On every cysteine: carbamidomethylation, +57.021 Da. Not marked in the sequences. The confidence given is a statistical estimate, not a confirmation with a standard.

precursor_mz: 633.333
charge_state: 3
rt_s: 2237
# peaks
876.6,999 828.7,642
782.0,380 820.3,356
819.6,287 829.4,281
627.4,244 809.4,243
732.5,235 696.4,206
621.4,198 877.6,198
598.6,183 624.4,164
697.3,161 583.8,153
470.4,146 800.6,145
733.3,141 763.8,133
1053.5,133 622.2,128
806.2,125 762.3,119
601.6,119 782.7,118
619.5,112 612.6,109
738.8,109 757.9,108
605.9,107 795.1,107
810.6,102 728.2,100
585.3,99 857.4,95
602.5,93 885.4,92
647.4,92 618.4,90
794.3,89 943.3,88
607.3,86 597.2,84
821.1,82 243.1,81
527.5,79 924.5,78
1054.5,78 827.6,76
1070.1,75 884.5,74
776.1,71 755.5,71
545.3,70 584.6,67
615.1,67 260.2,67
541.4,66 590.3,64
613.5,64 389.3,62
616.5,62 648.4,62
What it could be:
* IEPADAVIDEIM(+15.99)DPILK	firm, 99%
Molecular formula: C84H140N18O29S
Calculated monoisotopic mass: 1896.9754 Da
Bonds covered: 11 of 16
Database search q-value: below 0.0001
Precursor neutral mass: 1896.977 Da
Fragment matches: 260.2 y2, 470.4 y4, 585.3 y5, 732.5 y6, 545.3 y9^2, 828.7 y15^2, 243.1 b2, 597.2 b6, 696.4 b7, 809.4 b8, 924.5 b9, 1053.5 b10, 527.5 b10^2, 583.8 b11^2, 820.3 b15^2, 876.6 b16^2, 827.6 y7-H2O, 627.4 parent-H2O^3, 733.3 y6 iso1, 810.6 b8 iso1, 1054.5 b10 iso1

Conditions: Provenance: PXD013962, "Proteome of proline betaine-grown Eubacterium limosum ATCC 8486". The specimen is from Eubacterium limosum. Experimental condition: strain: ATCC 8486; material: cells; medium: defined medium with 50 mM proline betaine; treatment: growth substrate proline betaine. Peptides were produced with trypsin as the protease. The peptides were measured on Orbitrap Fusion. Low-resolution MS/MS; allow 0.5 m/z on fragment masses.